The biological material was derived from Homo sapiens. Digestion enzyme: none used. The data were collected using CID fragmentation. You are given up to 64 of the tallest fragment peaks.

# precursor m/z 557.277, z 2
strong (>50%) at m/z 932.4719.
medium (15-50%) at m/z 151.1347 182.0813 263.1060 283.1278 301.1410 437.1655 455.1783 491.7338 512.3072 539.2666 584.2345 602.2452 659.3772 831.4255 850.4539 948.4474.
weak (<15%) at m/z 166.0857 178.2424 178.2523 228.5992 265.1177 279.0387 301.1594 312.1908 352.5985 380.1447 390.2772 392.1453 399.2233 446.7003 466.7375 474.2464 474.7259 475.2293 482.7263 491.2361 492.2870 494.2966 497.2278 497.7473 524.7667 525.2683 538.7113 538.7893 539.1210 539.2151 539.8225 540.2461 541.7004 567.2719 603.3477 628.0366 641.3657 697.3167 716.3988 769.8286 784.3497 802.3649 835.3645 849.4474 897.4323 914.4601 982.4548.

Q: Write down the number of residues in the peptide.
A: 10 residues long.

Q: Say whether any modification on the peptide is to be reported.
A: None.

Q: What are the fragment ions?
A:
mz,ion
182.0813,y1
265.1177,y2-H2O
283.1278,y2
312.1908,b3
380.1447,y3-H2O
399.2233,b4
437.1655,y4-H2O
455.1783,y4
494.2966,b5-H2O
512.3072,b5
584.2345,y5-H2O
602.2452,y5
641.3657,b6-H2O
659.3772,b6
697.3167,y6-H2O
716.3988,b7
784.3497,y7-H2O
802.3649,y7
831.4255,b8
897.4323,y8-H2O
914.4601,b9-H2O
932.4719,b9

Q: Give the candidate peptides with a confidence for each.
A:
1. TPLSLFGDTY, 98%